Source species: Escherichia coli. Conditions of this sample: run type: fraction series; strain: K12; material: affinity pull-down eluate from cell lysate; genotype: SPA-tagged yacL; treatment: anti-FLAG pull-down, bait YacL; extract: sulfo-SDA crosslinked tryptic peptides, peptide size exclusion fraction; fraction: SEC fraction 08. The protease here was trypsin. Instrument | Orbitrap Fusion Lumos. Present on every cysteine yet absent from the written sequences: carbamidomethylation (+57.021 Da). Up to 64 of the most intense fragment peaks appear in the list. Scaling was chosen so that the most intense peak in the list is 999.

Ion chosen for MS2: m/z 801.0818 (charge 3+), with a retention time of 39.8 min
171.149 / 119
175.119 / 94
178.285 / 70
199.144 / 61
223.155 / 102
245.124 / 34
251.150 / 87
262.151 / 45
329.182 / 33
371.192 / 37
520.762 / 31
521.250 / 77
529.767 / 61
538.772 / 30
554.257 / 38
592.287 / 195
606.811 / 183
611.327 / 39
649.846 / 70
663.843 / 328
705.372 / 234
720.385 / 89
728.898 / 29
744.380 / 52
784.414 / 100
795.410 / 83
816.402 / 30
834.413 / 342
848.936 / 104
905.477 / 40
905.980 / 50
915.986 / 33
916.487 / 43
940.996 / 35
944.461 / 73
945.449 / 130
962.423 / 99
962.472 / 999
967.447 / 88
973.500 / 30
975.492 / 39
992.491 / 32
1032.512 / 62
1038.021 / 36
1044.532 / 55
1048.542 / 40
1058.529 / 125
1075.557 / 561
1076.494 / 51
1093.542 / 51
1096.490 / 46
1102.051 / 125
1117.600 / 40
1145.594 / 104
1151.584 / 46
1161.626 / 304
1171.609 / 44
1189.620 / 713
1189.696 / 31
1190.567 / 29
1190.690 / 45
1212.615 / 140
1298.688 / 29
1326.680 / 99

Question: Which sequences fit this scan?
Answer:
* VVQEDRFTTIHIQELACVSR: 99%

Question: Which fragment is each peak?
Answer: 962.47 -> y8; 1189.62 -> b10; 1075.56 -> y9; 834.41 -> y7; 663.84 -> b11++; 1161.63 -> a10; 705.37 -> y6; 592.29 -> y5; 606.81 -> y10++; 1212.62 -> y10; 945.45 -> y8-NH3; 1058.53 -> b9-H2O; 1102.05 -> y18++; 171.15 -> a2; 848.94 -> b14++; 223.16 -> int IH-CO; 784.41 -> b13++; 1326.68 -> b11; 175.12 -> y1; 720.39 -> b12++; 251.15 -> int IH; 795.41 -> precursor-NH3+++; 521.25 -> y4; 944.46 -> y8-H2O; 199.14 -> b2; 529.77 -> b9-H2O++; 1093.54 -> y18-NH3++; 905.98 -> b15++ isotope; 1151.58 -> y19++; 262.15 -> y2; 1171.61 -> b10-H2O; 916.49 -> y15++ isotope; 905.48 -> b15++; 975.49 -> b8; 371.19 -> int IQE; 1038.02 -> y17++; 941.00 -> b16++; 245.12 -> y2-NH3; 915.99 -> y15++; 973.50 -> y16++; 816.40 -> y7-H2O; 538.77 -> b9++; 1298.69 -> a11